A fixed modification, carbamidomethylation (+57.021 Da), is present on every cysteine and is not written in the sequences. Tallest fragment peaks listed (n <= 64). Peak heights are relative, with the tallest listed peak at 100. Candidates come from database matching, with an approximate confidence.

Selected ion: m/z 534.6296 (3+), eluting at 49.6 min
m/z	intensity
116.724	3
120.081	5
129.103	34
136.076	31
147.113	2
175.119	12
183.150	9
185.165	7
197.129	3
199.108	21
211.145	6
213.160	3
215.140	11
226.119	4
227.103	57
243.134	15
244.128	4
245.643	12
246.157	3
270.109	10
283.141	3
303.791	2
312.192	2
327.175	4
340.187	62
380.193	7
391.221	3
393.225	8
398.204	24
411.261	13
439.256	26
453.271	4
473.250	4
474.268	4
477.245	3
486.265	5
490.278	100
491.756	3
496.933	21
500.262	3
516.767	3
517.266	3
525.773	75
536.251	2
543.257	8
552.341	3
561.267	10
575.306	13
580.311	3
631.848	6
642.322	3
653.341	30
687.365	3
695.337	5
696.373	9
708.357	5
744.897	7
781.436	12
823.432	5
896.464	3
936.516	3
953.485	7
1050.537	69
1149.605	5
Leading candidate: LPEIVPGDKYPFAR - 0.99
Modified residues: none | Molecular formula: C76H116N18O20 | Theoretical neutral mass: 1600.8613 Da | Matched intensity: 86% | Backbone bonds with an ion: 13 of 13 | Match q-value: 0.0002 | Protein match: Uncharacterized protein LOC116300603 (LOC116300603, A0A6P8ICM1) | Position in protein: 78-91 | Precursor neutral mass: 1600.867 Da
Ion assignments:
  175.119 y1 +R
  246.157 y2 +A
  393.225 y3 +F
  490.278 y4 +P
  245.643 y4^2+
  653.341 y5 +Y
  327.175 y5^2+
  781.436 y6 +K
  391.221 y6^2+
  896.464 y7 +D
  953.485 y8 +G
  477.245 y8^2+
  1050.537 y9 +P
  525.773 y9^2+
  1149.605 y10 +V
  575.306 y10^2+
  631.848 y11^2+ +I
  696.373 y12^2+ +E
  744.897 y13^2+ +P
  496.933 y13^3+
  211.145 b2 +LP
  340.187 b3 +E
  453.271 b4 +I
  552.341 b5 +V
  473.250 y4-17
  516.767 y9-18^2+
  687.365 y12-18^2+
  183.150 a2
  312.192 a3
  185.165 internal-IV-28
  197.129 internal-VP
  199.108 internal-PE-28
  213.160 internal-IV
  215.140 internal-EI-28
  227.103 internal-PE
  243.134 internal-EI
  244.128 internal-DK
  270.109 internal-PGD
  398.204 internal-PGDK
  439.256 internal-PEIV
  561.267 internal-PGDKY
  120.081 F immonium
  136.076 Y immonium
  517.266 y9-18^2+ 13C

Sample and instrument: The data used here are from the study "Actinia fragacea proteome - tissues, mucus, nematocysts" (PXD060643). The sample originates from Actinia fragacea. Recorded for this sample: extract: SDT buffer protein extract, trypsin digest. Cleaved with trypsin. Instrument and fragmentation method: Q Exactive HF, HCD.